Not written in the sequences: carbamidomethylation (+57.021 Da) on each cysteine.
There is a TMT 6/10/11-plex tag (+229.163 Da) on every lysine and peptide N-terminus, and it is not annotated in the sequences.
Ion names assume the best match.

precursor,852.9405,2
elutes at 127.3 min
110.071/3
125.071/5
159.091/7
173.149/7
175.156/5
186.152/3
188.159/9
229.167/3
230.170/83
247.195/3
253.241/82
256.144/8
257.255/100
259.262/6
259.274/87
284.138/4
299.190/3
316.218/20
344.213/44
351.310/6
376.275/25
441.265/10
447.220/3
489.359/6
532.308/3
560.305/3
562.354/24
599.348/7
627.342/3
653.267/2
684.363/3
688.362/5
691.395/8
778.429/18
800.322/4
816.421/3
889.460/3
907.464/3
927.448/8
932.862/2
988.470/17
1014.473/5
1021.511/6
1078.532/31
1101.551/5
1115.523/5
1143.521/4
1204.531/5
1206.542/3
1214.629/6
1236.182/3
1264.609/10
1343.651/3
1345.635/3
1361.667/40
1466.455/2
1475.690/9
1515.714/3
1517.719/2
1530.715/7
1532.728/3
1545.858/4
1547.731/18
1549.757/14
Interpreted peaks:
376.275,y1
562.354,y2
691.395,y3
778.429,y4
907.464,y5
1021.511,y6
1078.532,y7
1264.609,y8
1361.667,y9
344.213,b1
441.265,b2
627.342,b3
684.363,b4
927.448,b6
1014.473,b7
1143.521,b8
889.460,y5-18
1343.651,y9-18
316.218,a1
599.348,a3
1115.523,a8
159.091,immonium W
230.170,intact tag
Assignment: NPWGNESEWK (99%)
PTMs: only the fixed ones
Calculated monoisotopic mass: 1703.8673 Da
Error: -0.5 ppm
Cleavages seen: 9 of 9
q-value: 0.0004
Protein: Calpain, invertebrate (MGAL_10B085742, A0A8B6BV54)
Position in protein: 186-195
Organism: Mytilus galloprovincialis
Observed mass: 1703.866 Da
Order not fixed by the main ion series: none

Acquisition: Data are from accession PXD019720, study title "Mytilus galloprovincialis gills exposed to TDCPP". Sample species: Mytilus galloprovincialis. Gill proteins extracted in urea/thiourea/CHAPS, pooled (4 gills), acetone-precipitated, reduced, alkylated, trypsin-digested, TMT6plex-labelled, high-pH reversed-phase fractionated (8 fractions); nanoLC-MS/MS on an LTQ Orbitrap Elite. Experimental condition: run type: fraction series; material: gills; mixed conditions: control, solvent control (acetone) and TDCPP 10 µg/L at 7 and 28 days; extract: high pH reversed-phase peptide fraction; fraction: fraction 5. The protease used was trypsin. Instrument of acquisition: LTQ Orbitrap Elite.